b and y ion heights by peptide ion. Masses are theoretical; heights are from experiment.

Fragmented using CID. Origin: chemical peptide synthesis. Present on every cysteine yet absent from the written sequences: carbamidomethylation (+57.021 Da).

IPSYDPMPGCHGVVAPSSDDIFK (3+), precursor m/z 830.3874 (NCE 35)
294.181 24 y2
298.176 12 b3
319.163 2 y5^2+
406.195 8 y7^2+
407.265 28 y3
454.722 1 y8^2+
461.239 26 b4
490.240 12 y9^2+
522.292 43 y4
576.266 290 b5
589.309 2 y11^2+
628.265 86 b11^2+
637.319 27 y5
656.776 81 b12^2+
673.319 21 b6
686.349 69 y13^2+
706.310 310 b13^2+
724.351 23 y6
755.844 208 b14^2+
766.364 68 y14^2+
791.363 245 b15^2+
794.875 91 y15^2+
804.360 89 b7
811.383 30 y7
843.401 366 y16^2+
883.405 8 b17^2+
901.412 11 b8
908.436 479 y8
926.921 10 b18^2+
957.448 999 y18^2+
958.434 268 b9
979.473 259 y9
984.435 45 b19^2+
1014.961 72 y19^2+
1041.948 72 b20^2+
1078.542 370 y10
1096.493 139 y20^2+
1098.490 34 b21^2+
1118.464 30 b10
1140.009 353 y21^2+
1172.025 23 b22^2+
1177.610 107 y11
1188.535 54 y22^2+
1234.631 102 y12
1255.523 10 b11
1371.690 15 y13
1411.613 6 b13
1510.682 6 b14
1531.721 2 y14
1581.719 7 b15

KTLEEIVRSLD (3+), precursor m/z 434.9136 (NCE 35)
134.045 69 y1
172.121 1 b3^2+
230.150 2 b2
247.129 18 y2
295.169 126 y5^2+
301.163 34 b5^2+
334.161 27 y3
351.711 121 y6^2+
357.705 131 b6^2+
407.239 162 b7^2+
416.232 47 y7^2+
472.277 43 b4
480.753 6 y8^2+
485.290 62 b8^2+
490.262 149 y4
528.806 43 b9^2+
585.348 999 b10^2+
587.819 125 y10^2+
589.330 374 y5
601.319 250 b5
702.414 34 y6
714.403 91 b6
813.472 3 b7
831.457 1 y7

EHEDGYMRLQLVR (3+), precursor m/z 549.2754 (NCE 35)
175.119 24 y1
198.579 1 b3^2+
256.093 2 b4^2+
258.169 10 y4^2+
267.109 68 b2
274.187 16 y2
314.711 5 y5^2+
366.135 3 b6^2+
387.271 18 y3
392.761 48 y6^2+
396.151 36 b3
431.655 8 b7^2+
458.281 101 y7^2+
509.706 32 b8^2+
511.178 40 b4
515.330 38 y4
539.813 222 y8^2+
568.200 346 b5
568.324 346 y9^2+
625.837 242 y10^2+
628.414 23 y5
630.277 9 b10^2+
686.819 43 b11^2+
690.359 999 y11^2+
731.263 6 b6
736.354 32 b12^2+
784.515 4 y6
862.304 7 b7
1018.405 2 b8

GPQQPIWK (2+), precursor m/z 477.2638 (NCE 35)
147.113 102 y1
155.081 62 b2
272.168 34 y4^2+
283.140 103 b3
333.192 906 y2
336.197 19 y5^2+
400.227 123 y6^2+
411.199 545 b4
446.276 78 y3
448.753 282 y7^2+
508.251 32 b5
543.329 999 y4
621.336 561 b6
671.388 304 y5
799.446 201 y6
807.415 318 b7
896.499 3 y7

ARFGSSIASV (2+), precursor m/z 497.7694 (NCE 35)
205.118 426 y2
228.146 44 b2
260.137 1 b5^2+
276.155 158 y3
303.653 1 b6^2+
360.195 41 b7^2+
375.214 11 b3
395.714 200 b8^2+
432.235 21 b4
439.230 999 b9^2+
462.251 16 y9^2+
476.271 26 y5
519.267 45 b5
563.304 14 y6
606.299 75 b6
620.325 7 y7
719.383 607 b7
767.393 71 y8
790.421 910 b8
877.453 234 b9
923.495 1 y9

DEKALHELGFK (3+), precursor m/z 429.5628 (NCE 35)
147.113 61 y1
176.105 1 y3^2+
187.090 21 b3^2+
245.077 132 b2
279.150 1 b5^2+
294.181 46 y2
297.168 5 y5^2+
347.680 323 b6^2+
351.203 167 y3
365.698 255 y6^2+
373.172 19 b3
412.201 231 b7^2+
422.240 97 y7^2+
444.209 38 b4
457.758 429 y8^2+
464.287 293 y4
468.743 62 b8^2+
497.254 82 b9^2+
521.806 999 y9^2+
557.293 258 b5
570.788 82 b10^2+
586.327 100 y10^2+
593.329 409 y5
694.352 52 b6
730.388 48 y6
823.394 10 b7
843.472 21 y7
914.509 27 y8
936.479 4 b8
993.500 15 b9
1042.604 1 y9

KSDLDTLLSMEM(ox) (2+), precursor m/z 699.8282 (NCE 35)
216.134 2 b2
295.096 142 y2
331.161 7 b3
387.206 1 b7^2+
426.136 157 y3
444.245 42 b4
487.264 5 b9^2+
513.168 585 y4
552.784 7 b10^2+
559.272 89 b5
617.305 48 b11^2+
626.252 335 y5
660.320 93 b6
739.336 104 y6
773.404 382 b7
840.384 81 y7
886.488 999 b8
955.411 90 y8
973.520 253 b9
1068.495 14 y9
1104.561 263 b10
1183.522 7 y10
1233.603 261 b11
1270.554 2 y11

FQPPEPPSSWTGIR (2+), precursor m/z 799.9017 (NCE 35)
276.134 11 b2
288.203 1 y2
345.224 1 y3
373.187 1 b3
446.272 1 y4
452.238 1 y8^2+
470.240 1 b4
500.764 1 y9^2+
565.285 1 y10^2+
599.282 14 b5
613.812 1 y11^2+
632.352 2 y5
662.338 999 y12^2+
696.335 1 b6
719.383 2 y6
726.367 1 y13^2+
793.388 1 b7
806.416 1 y7
880.420 1 b8
903.468 1 y8
967.452 1 b9
1000.521 41 y9
1129.564 2 y10
1153.531 1 b10
1226.616 13 y11
1254.579 1 b11
1311.600 1 b12
1323.669 42 y12
1424.684 2 b13
1451.728 1 y13

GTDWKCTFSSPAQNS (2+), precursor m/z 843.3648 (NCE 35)
274.103 10 b3
348.151 71 y3
419.188 23 y4
425.182 7 b7^2+
460.183 123 b4
516.241 996 y5
542.232 24 b9^2+
588.278 74 b5
603.273 533 y6
634.274 15 b11^2+
669.793 48 b12^2+
690.305 376 y7
706.817 301 y12^2+
733.822 184 b13^2+
748.308 99 b6
764.330 105 y13^2+
790.844 607 b14^2+
837.374 3 y8
849.356 25 b7
938.421 78 y9
996.424 601 b8
1083.456 527 b9
1098.452 210 y10
1170.488 999 b10
1226.547 120 y11
1267.541 31 b11
1338.578 146 b12
1412.626 11 y12
1466.637 110 b13
1527.653 1 y13

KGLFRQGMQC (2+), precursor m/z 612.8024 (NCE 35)
179.048 64 y1
186.124 9 b2
299.208 27 b3
307.107 61 y2
365.722 7 b6^2+
390.168 4 y6^2+
394.232 8 b7^2+
438.148 41 y3
446.276 80 b4
459.753 127 b8^2+
463.702 20 y7^2+
495.169 36 y4
520.244 20 y8^2+
523.782 999 b9^2+
548.755 81 y9^2+
602.377 159 b5
623.228 31 y5
730.436 113 b6
779.329 218 y6
787.457 92 b7
918.498 404 b8
926.397 254 y7
1039.481 144 y8
1046.556 236 b9
1096.503 821 y9

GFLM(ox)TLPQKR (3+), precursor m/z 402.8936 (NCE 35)
152.111 1 y2^2+
175.119 5 y1
205.097 80 b2
216.140 1 y3^2+
264.666 35 y4^2+
303.214 2 y2
318.181 22 b3
321.208 28 y5^2+
371.732 39 y6^2+
431.272 1 y3
445.250 185 y7^2+
465.217 9 b4
501.792 999 y8^2+
516.781 1 b9^2+
528.325 10 y4
566.264 9 b5
575.326 13 y9^2+
641.409 1 y5
679.348 6 b6
742.457 2 y6
904.460 1 b8

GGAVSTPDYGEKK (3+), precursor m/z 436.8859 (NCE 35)
138.108 1 y2^2+
147.113 1 y1
186.087 89 b3
202.629 1 y3^2+
231.140 1 y4^2+
275.208 7 y2
285.156 111 b4
312.671 27 y5^2+
370.185 2 y6^2+
372.188 21 b5
404.250 2 y3
418.711 33 y7^2+
461.272 3 y4
469.235 64 y8^2+
473.235 4 b6
512.751 999 y9^2+
562.285 418 y10^2+
570.288 2 b7
581.772 4 b12^2+
597.804 172 y11^2+
624.335 7 y5
626.314 2 y12^2+
685.315 3 b8
739.362 1 y6
836.415 7 y7
937.463 1 y8
1024.495 1 y9
1034.443 1 b11

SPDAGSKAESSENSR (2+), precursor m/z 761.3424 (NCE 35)
262.151 21 y2
300.119 63 b3
322.156 18 b7^2+
371.156 120 b4
376.194 103 y3
428.178 42 b5
505.237 85 y4
515.210 118 b6
576.268 33 y11^2+
592.269 71 y5
611.787 999 y12^2+
643.305 130 b7
679.301 550 y6
714.342 136 b8
717.826 267 y14^2+
808.343 319 y7
843.384 113 b9
879.380 724 y8
930.416 80 b10
1007.475 242 y9
1094.507 144 y10
1146.491 21 b12
1151.529 308 y11
1222.566 209 y12
1260.534 66 b13
1347.566 16 b14

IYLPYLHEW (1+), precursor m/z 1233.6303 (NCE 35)
390.239 5 b3
471.199 258 y3
487.292 29 b4
584.283 113 y4
650.355 141 b5
747.346 33 y5
763.439 96 b6
844.399 994 y6
900.498 573 b7
957.483 355 y7
1029.540 999 b8
1120.546 30 y8